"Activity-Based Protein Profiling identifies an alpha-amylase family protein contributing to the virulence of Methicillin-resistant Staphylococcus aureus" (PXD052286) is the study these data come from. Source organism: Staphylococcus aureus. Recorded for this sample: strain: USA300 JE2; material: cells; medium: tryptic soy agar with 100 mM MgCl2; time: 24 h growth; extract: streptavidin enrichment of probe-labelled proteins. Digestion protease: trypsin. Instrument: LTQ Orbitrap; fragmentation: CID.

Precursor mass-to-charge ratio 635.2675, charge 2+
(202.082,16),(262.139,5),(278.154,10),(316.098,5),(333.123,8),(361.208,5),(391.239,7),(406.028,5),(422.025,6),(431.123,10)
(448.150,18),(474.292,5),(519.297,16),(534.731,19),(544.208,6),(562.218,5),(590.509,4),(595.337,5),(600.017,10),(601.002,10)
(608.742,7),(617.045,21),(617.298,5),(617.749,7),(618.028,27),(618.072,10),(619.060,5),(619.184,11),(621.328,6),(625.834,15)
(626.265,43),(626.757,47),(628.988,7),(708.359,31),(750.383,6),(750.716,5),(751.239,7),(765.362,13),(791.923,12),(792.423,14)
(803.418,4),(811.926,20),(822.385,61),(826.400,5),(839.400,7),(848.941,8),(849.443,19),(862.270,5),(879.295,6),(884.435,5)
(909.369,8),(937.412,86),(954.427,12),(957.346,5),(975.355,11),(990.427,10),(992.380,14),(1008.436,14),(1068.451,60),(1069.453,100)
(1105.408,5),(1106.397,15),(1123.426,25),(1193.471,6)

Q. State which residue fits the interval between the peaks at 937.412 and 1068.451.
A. Taking the difference yields 131.039, in agreement with methionine (M), residue mass 131.040.

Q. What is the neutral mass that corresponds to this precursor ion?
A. Take the m/z, subtract 1.00728, multiply what remains by 2, and you get 1268.520 Da.

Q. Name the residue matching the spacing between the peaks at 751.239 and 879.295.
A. Gap: 128.056 | Match: glutamine (Q) | Residue mass: 128.059

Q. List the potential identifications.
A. {"SNMDGMDQLMK": 0.99}

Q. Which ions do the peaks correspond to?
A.
278.154  y2
391.239  y3
519.297  y4
765.362  y6
822.385  y7
937.412  y8
1068.451  y9
534.731  y9++
202.082  b2
333.123  b3
448.150  b4
751.239  b7
879.295  b8
992.380  b9
1123.426  b10
617.298  y5-NH3
316.098  b3-NH3
431.123  b4-NH3
619.184  b6-NH3
862.270  b8-NH3
975.355  b9-NH3
1105.408  b10-H2O
1106.397  b10-NH3
626.265  precursor-H2O++
626.757  precursor-NH3++